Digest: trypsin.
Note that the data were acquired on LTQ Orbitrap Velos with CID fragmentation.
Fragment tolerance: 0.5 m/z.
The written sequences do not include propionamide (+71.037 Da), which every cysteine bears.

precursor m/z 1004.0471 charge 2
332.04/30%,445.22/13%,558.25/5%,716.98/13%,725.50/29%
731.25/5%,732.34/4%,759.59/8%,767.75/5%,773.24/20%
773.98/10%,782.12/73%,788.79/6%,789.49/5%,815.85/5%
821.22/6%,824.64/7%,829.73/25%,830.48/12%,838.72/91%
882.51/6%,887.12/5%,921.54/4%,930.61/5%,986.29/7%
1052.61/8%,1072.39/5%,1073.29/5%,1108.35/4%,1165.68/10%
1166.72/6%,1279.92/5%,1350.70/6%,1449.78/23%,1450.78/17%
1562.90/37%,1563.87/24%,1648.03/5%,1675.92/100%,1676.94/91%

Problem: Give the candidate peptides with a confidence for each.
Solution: ITNRPGQDGIINAVLLPSE
Assignment confidence: very strong

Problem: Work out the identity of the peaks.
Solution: 332.04 = y3; 445.22 = y4; 558.25 = y5; 882.51 = b8; 1052.61 = b10; 1165.68 = b11; 1449.78 = b14; 725.50 = b14^2; 1562.90 = b15; 782.12 = b15^2; 1675.92 = b16; 838.72 = b16^2; 887.12 = b17^2; 930.61 = b18^2; 921.54 = b9-18; 1648.03 = a16; 1166.72 = b11 M+1; 1450.78 = b14 M+1; 1563.87 = b15 M+1; 1676.94 = b16 M+1

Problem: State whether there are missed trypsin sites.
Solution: None were missed.

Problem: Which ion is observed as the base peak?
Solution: m/z 1675.92 is identified as b16, representing the first 16 residues (ITNRPGQDGIINAVLL), charge 1+.

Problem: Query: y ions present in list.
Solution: y3, y4 and y5.

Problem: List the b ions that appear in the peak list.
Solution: b8, b10, b11, b14, b15, b16, b17 and b18.